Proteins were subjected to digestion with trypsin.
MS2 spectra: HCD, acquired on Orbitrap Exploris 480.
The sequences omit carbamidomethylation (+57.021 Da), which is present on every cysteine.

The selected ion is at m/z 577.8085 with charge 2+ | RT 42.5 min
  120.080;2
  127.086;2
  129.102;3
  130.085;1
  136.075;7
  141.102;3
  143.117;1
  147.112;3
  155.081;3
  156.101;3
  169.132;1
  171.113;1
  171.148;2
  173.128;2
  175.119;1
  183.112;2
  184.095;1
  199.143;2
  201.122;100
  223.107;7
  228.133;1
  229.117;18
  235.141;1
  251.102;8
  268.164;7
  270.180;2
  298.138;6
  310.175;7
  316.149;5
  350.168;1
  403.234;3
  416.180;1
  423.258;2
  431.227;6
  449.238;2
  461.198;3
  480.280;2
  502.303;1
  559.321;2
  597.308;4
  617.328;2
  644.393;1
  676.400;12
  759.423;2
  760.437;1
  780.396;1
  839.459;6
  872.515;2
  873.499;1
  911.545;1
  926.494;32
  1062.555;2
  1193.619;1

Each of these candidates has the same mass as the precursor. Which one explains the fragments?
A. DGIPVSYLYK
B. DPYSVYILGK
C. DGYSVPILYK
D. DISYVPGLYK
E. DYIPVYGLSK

Choose D, DISYVPGLYK. Series b and y, matched ions: 3 for A, 1 for B, 3 for C, 9 for D and 1 for E.

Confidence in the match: very high, 99%
Assignments: y1 = 147.11 | y2 = 310.18 | y3 = 423.26 | y4 = 480.28 | y6 = 676.40 | y7 = 839.46 | y8 = 926.49 | b2 = 229.12 | b3 = 316.15 | y1-H2O = 129.10 | y1-NH3 = 130.09 | b3-H2O = 298.14 | b4-H2O = 461.20 | a2 = 201.12 | int. PG-CO = 127.09 | int. GL-CO = 143.12 | int. PG = 155.08 | int. GL = 171.11 | int. SY-CO = 223.11 | int. SY = 251.10 | int. PGL = 268.16 | int. SYV = 350.17 | int. PGLY = 431.23 | imm Y = 136.08